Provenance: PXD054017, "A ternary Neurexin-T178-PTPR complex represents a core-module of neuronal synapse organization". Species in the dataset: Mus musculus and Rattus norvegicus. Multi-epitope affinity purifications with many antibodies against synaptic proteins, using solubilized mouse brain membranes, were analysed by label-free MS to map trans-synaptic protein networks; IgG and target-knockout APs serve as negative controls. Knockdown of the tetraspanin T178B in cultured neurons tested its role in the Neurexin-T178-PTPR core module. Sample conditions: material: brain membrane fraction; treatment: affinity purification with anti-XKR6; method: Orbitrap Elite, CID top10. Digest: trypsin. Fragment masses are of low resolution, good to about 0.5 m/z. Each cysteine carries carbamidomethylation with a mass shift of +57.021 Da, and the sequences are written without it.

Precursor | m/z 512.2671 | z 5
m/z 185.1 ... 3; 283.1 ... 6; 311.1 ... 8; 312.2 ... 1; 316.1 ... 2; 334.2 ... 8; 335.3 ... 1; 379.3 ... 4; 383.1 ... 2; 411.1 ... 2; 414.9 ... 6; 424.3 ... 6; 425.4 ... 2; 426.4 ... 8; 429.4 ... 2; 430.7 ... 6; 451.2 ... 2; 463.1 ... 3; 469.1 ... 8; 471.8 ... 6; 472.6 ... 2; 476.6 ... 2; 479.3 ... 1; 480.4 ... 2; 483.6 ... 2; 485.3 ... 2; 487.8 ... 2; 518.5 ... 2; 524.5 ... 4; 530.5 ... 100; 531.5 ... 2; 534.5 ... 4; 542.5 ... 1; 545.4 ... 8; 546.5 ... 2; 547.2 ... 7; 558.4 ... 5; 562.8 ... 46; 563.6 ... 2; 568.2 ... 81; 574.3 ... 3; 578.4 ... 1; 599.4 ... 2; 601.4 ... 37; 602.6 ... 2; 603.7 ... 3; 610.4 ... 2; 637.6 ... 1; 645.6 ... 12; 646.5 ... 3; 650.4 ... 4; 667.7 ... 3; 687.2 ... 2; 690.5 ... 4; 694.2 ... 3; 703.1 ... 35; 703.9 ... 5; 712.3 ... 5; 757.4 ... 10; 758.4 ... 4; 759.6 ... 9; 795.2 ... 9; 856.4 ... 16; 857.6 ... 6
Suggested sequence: FYIGEM[Oxidation]VLAIDSIHQLHYVHR
Posterior probability: 99%
Molecular formula: C118H177N31O31S; Monoisotopic mass: 2556.2947 Da; Precursor error: +1.7 ppm; Matched intensity: 65%; Bond coverage: 11 of 20
Peak labels: a2 at 283.1, b2 at 311.1, b3 at 424.3, b3 M+1 at 425.4, y11+++ at 469.1, y13+++ at 530.5, y8++ at 545.4, y14+++ or b10-H2O++ at 568.2, y4 at 574.3, y15+++ at 601.4, b5 at 610.4, y10++ at 645.6, y11++ at 703.1, b6 at 757.4, b6 M+1 at 758.4, y12++ at 759.6, b7 at 856.4, b7 M+1 at 857.6